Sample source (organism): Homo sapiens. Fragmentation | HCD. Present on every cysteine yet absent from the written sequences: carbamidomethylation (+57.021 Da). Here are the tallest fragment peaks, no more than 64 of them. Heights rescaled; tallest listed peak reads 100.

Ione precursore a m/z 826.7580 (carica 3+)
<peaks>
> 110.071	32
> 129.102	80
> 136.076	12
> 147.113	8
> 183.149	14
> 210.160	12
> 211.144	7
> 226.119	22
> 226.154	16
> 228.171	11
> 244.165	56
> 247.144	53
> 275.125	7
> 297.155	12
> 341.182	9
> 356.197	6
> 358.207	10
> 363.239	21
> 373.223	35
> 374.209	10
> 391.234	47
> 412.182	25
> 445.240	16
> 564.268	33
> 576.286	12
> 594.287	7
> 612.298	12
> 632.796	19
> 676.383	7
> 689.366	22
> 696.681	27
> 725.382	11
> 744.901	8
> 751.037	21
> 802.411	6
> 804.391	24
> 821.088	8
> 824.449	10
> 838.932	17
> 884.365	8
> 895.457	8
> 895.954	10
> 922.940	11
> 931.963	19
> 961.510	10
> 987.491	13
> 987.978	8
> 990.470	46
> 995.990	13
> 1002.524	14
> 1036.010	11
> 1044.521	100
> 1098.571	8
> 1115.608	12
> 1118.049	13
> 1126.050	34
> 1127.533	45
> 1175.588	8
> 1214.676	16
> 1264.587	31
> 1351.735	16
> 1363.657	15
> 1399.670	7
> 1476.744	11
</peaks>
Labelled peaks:
* 147.113 = y1 +K
* 244.165 = y2 +P
* 358.207 = y3 +N
* 445.240 = y4 +S
* 689.366 = y6 +IM
* 804.391 = y7 +D
* 990.470 = y8 +W
* 1127.533 = y9 +H
* 564.268 = y9^2
* 1264.587 = y10 +H
* 632.796 = y10^2
* 1363.657 = y11 +V
* 1476.744 = y12 +I
* 838.932 = y14^2 +TV
* 931.963 = y16^2 +AD
* 995.990 = y17^2 +Q
* 1044.521 = y18^2 +P
* 696.681 = y18^3
* 1126.050 = y19^2 +Y
* 751.037 = y19^3
* 1175.588 = y20^2 +V
* 228.171 = b2 +KV
* 391.234 = b3 +Y
* 802.411 = b7
* 1002.524 = b9 +TV
* 1115.608 = b10 +I
* 1214.676 = b11 +V
* 1351.735 = b12 +H
* 744.901 = b13^2 +H
* 895.457 = b15^2 +WD
* 1118.049 = b19^2
* 129.102 = y1-H2O
* 226.154 = y2-H2O
* 341.182 = y3-NH3
* 1036.010 = y18-NH3^2
* 210.160 = b2-H2O
* 211.144 = b2-NH3
* 373.223 = b3-H2O
* 374.209 = b3-NH3
* 363.239 = a3
* 821.088 = p-NH3^3
* 226.119 = PQ internal
* 275.125 = HH internal
* 297.155 = PQA internal
* 412.182 = PQAD internal
* 612.298 = PQADTV internal
* 110.071 = H immonium
* 136.076 = Y immonium
* 895.954 = b15^2 M+1
Proposed sequence: KVYPQADTVIVHHWDIMSNPK [confident]
Precursor error: -0.2 ppm
Cleavages seen: 17 of 20
Precursor neutral mass: 2477.252 Da
Residues the ladder does not order: A6-D7, T8-V9, I16-M17